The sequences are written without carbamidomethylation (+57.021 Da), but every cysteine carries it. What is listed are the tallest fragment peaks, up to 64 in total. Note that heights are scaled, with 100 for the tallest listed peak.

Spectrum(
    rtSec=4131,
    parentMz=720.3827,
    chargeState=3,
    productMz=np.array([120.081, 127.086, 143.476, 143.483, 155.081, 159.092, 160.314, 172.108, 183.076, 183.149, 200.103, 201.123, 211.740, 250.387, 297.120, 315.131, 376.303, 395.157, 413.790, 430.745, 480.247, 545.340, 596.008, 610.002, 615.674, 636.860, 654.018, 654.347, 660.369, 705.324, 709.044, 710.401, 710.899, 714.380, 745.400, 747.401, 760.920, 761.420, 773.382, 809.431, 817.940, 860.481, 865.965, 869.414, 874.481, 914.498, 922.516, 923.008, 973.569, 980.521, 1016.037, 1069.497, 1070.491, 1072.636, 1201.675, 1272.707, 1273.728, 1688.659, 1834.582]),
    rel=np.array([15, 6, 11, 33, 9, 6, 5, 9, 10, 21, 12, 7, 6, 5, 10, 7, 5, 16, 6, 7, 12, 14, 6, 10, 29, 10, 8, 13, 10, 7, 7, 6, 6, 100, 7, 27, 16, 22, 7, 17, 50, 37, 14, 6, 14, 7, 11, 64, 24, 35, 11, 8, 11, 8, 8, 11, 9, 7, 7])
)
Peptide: QADPINTFAEVLISDLREK [99%]
Modified residues: none
Chemical formula: C95H155N25O32
Monoisotopic mass: 2158.1270 Da
Protein match: Condensin complex subunit capg-1 (capg-1, G5EFJ4)
Species: Caenorhabditis elegans
Neutral mass: 2158.126 Da
Cleavage: one end was not made by the enzyme
Order taken from the database: L16-K19
Annotated peaks: 545.340 y4, 660.369 y5, 747.401 y6, 860.481 y7, 430.745 y7++, 973.569 y8, 1072.636 y9, 1201.675 y10, 1272.707 y11, 636.860 y11++, 710.401 y12++, 760.920 y13++, 817.940 y14++, 874.481 y15++, 923.008 y16++, 615.674 y16+++, 980.521 y17++, 654.018 y17+++, 1016.037 y18++, 200.103 b2, 315.131 b3, 809.431 y14-NH3++, 865.965 y15-NH3++, 914.498 y16-NH3++, 183.076 b2-NH3, 297.120 b3-H2O, 395.157 b4-NH3, 869.414 b8-H2O, 1069.497 b10-H2O, 1070.491 b10-NH3, 172.108 a2, 714.380 precursor-H2O+++, 201.123 int IS, 120.081 immonium F, 654.347 y17+++ isotope, 710.899 y12++ isotope, 761.420 y13++ isotope

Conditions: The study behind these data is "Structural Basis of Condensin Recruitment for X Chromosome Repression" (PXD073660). This sample is of Caenorhabditis elegans origin. The sample: treatment: BS3 cross-linking; dose: 0.5 mM BS3; extract: in-gel trypsin digest of cross-linked bands. Proteolysis: trypsin. These spectra were measured on Orbitrap Ascend.